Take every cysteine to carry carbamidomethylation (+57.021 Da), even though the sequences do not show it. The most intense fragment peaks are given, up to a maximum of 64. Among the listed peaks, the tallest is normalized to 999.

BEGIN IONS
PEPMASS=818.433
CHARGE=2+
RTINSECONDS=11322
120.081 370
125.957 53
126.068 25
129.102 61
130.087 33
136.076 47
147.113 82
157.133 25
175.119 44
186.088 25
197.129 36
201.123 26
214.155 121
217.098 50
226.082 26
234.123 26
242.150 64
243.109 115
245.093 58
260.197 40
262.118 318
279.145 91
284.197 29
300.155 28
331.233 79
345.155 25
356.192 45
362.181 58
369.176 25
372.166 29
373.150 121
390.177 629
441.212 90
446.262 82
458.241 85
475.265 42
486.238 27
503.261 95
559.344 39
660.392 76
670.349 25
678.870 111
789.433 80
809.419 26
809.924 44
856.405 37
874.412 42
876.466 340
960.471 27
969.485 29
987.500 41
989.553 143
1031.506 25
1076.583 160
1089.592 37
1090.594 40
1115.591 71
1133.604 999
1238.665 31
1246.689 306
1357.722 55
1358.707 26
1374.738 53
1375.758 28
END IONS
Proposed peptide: FNQIGSLSETLDAIK
Chance of being right: 0.99
Mods: none
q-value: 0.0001
Order not shown by the fragments: F1-N2
Fragment assignments: imm F = 120.081, y1-H2O+ = 129.102, y1-NH3+ = 130.087, y1+ = 147.113, int(SL) = 201.123, int(QI-CO) = 214.155, a2+ = 234.123, int(QI) = 242.150, int(NQ) = 243.109, b2-NH3+ = 245.093, y2+ = 260.197, b2+ = 262.118, int(LDA) = 300.155, y3+ = 331.233, int(NQI) = 356.192, a3+ = 362.181, b3-H2O+ = 372.166, b3-NH3+ = 373.150, b3+ = 390.177, y4+ = 446.262, a4+ = 475.265, b4-NH3+ = 486.238, b4+ = 503.261, y5+ = 559.344, y6+ = 660.392, y13-H2O++ = 678.870, y7+ = 789.433, p-H2O++ = 809.419, p-NH3++ = 809.924, y8+ = 876.466, y9+ = 989.553, y10+ = 1076.583, y11-H2O+ = 1115.591, y11+ = 1133.604, y12+ = 1246.689, y13-NH3+ = 1357.722, y13+ = 1374.738

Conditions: Sample details: organism: Synechococcus; treatment: cyanophage infection. Enzyme used for proteolysis: trypsin. Fragment spectra were generated by HCD and measured on Q Exactive.